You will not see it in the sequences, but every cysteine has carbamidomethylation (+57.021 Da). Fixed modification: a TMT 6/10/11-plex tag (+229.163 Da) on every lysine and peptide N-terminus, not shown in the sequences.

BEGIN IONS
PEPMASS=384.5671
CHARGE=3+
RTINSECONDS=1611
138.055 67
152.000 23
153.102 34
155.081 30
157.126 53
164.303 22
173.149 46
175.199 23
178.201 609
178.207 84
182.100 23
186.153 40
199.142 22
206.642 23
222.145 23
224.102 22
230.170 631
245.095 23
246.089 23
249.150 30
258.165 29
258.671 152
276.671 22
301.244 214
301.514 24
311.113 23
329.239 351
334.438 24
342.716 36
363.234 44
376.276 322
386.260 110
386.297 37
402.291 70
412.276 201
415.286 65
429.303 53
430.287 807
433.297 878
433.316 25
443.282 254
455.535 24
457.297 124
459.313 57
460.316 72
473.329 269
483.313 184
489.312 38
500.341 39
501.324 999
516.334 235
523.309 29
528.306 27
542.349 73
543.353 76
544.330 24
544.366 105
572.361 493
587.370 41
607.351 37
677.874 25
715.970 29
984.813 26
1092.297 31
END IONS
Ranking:
#1 VTAAM[+15.9949]GK (99%)
Theoretical neutral mass: 1150.6786 Da
Error: +0.8 ppm
Explained intensity: 68%
Cleavages seen: 6 of 6
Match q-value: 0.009
Observed mass: 1150.679 Da
Stretches of unproven order: none
Assigned peaks: 501.324 = b3, 433.297 = y2, 430.287 = b2, 230.170 = whole tag, 572.361 = b4, 329.239 = b1, 376.276 = y1, 473.329 = a3, 516.334 = y3-CH4SO, 301.244 = a1, 412.276 = b2-H2O, 483.313 = b3-H2O, 544.366 = a4, 402.291 = a2, 415.286 = y2-H2O, 363.234 = prec-CH4SO^3, 587.370 = y4-CH4SO

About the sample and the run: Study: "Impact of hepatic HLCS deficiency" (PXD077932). Species: Mus musculus. Sample conditions: run type: fraction series; material: liver; genotype: Hlcs floxed; time: 24 h fasted; tmt mix: eGFP-injected control and iCre-injected Hlcs liver knockout; fraction: 5. The protease here was trypsin. MS/MS on Orbitrap Fusion Lumos, fragmentation by HCD.